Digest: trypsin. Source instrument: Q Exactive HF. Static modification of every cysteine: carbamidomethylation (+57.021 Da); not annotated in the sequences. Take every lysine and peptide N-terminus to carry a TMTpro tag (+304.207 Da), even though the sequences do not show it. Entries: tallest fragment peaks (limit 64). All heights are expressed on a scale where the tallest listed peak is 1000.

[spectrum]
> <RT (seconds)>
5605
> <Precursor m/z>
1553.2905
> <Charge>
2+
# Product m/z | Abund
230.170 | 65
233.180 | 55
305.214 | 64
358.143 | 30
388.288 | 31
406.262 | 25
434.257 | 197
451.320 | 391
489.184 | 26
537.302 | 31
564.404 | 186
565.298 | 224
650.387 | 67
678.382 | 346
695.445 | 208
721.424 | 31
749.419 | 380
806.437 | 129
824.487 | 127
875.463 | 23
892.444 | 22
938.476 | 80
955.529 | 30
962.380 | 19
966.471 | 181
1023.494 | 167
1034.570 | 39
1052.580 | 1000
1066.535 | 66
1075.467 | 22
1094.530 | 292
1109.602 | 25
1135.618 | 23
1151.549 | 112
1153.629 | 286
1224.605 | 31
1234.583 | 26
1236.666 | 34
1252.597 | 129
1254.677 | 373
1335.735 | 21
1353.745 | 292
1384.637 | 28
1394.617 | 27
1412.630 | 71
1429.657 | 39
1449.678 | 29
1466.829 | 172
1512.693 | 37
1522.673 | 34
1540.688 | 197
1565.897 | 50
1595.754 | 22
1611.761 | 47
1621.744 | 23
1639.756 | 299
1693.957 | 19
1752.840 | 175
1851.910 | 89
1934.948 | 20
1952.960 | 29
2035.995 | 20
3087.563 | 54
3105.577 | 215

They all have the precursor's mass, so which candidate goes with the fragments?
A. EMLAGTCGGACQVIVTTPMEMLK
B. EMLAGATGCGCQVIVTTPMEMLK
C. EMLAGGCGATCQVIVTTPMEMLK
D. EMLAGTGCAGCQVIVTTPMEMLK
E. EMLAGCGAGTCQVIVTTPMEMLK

EMLAGCGAGTCQVIVTTPMEMLK, listed as E.

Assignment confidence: 0.99
Peak identities: 451.320: y1 | 564.404: y2 | 695.445: y3 | 824.487: y4 | 955.529: y5 | 1052.580: y6 | 1153.629: y7 | 1254.677: y8 | 1353.745: y9 | 1466.829: y10 | 1565.897: y11 | 1693.957: y12 | 434.257: b1 | 565.298: b2 | 678.382: b3 | 749.419: b4 | 806.437: b5 | 966.471: b6 | 1023.494: b7 | 1094.530: b8 | 1151.549: b9 | 1252.597: b10 | 1412.630: b11 | 1540.688: b12 | 1639.756: b13 | 1752.840: b14 | 1851.910: b15 | 1952.960: b16 | 1034.570: y6-H2O | 1135.618: y7-H2O | 1236.666: y8-H2O | 1335.735: y9-H2O | 1234.583: b10-H2O | 1394.617: b11-H2O | 1522.673: b12-H2O | 1621.744: b13-H2O | 1934.948: b16-H2O | 2035.995: b17-H2O | 406.262: a1 | 537.302: a2 | 650.387: a3 | 721.424: a4 | 938.476: a6 | 1066.535: a8 | 1224.605: a10 | 1384.637: a11 | 1512.693: a12 | 1611.761: a13 | 3105.577: parent | 358.143: internal PME | 489.184: internal PMEM | 305.214: intact tag